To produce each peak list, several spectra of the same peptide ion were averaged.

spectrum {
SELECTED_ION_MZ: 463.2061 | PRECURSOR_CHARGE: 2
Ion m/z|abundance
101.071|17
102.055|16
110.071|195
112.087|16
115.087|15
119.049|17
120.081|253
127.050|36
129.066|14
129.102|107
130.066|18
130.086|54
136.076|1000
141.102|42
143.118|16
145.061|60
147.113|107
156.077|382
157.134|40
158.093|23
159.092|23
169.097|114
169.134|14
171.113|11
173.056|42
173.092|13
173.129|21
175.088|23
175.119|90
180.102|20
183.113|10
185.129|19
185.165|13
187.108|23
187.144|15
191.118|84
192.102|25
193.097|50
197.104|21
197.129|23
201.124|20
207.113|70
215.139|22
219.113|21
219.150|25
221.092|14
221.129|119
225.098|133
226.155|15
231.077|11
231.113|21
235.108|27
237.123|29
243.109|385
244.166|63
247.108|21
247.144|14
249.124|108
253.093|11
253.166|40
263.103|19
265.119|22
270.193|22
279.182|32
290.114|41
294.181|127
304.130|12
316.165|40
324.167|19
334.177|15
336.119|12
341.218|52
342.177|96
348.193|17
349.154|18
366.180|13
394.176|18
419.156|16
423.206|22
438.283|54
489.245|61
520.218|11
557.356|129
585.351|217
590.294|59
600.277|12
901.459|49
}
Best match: DGYTFVSH
Chance of being right: 99%
Bonds covered: 6 of 7
Interpreted peaks:
mz,ion
110.071,imm(H)
120.081,imm(F)
136.076,imm(Y)
145.061,a2
156.077,y1
169.097,internal VS-H2O
173.056,b2
187.108,internal VS
193.097,internal GY-CO
219.150,internal FV-CO
221.092,internal GY
221.129,internal TF-CO
225.098,y2-H2O
231.113,internal TF-H2O
237.123,internal YT-CO
243.109,y2
247.108,internal YT-H2O
247.144,internal FV
249.124,internal TF
265.119,internal YT
316.165,internal FVS-H2O
324.167,y3-H2O
334.177,internal FVS
336.119,b3
342.177,y3
348.193,internal TFV
419.156,b4-H2O
489.245,y4
590.294,y5

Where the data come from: The specimen is from Escherichia coli. Fragmentation technique: HCD.